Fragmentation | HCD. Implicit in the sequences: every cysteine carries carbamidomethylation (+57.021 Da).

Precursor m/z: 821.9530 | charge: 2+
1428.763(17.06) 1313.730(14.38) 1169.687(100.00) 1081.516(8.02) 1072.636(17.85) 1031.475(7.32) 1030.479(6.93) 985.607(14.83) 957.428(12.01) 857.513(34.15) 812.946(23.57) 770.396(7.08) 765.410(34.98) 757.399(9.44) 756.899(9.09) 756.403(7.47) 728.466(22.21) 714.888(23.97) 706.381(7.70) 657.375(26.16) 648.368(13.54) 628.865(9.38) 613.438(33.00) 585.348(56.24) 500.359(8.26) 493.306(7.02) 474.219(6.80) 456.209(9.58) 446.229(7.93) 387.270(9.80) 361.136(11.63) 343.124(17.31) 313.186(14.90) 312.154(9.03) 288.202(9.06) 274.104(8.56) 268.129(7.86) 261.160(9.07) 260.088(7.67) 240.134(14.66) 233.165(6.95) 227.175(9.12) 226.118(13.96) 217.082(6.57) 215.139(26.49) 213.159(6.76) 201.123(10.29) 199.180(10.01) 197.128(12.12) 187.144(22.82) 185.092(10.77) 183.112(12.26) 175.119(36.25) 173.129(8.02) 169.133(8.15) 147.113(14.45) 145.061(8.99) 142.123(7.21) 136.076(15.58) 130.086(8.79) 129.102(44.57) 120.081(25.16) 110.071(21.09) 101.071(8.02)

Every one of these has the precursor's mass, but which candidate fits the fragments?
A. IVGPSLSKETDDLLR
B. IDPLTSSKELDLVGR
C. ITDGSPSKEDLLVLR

ITDGSPSKEDLLVLR, candidate C. Matched fragment ions of the b and y series: 4 for A, 3 for B and 21 for C.

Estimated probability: 0.99
Fragment matches:
internal GS 145.06
y1 175.12
internal SP 185.09
a2 187.14
b2-H2O 197.13
internal LL-CO 199.18
internal LV 213.16
b2 215.14
internal TD 217.08
internal LL 227.18
internal DGS 260.09
internal TDG 274.10
y2 288.20
b3-H2O 312.15
internal PSK 313.19
internal TDGS 361.14
y3 387.27
b5-H2O 456.21
b5 474.22
y8(2+) 493.31
y4 500.36
y10(2+) 585.35
y5 613.44
y11(2+) 628.87
y12-H2O(2+) 648.37
y12(2+) 657.38
y13-NH3(2+) 706.38
y13(2+) 714.89
y6 728.47
y14-H2O(2+) 756.40
y14-NH3(2+) 756.90
y14-NH3(2+) iso1 757.40
y14(2+) 765.41
parent-H2O(2+) 812.95
y7 857.51
y8 985.61
b10 1030.48
b10 iso1 1031.48
y9 1072.64
y10 1169.69
y12 1313.73
y13 1428.76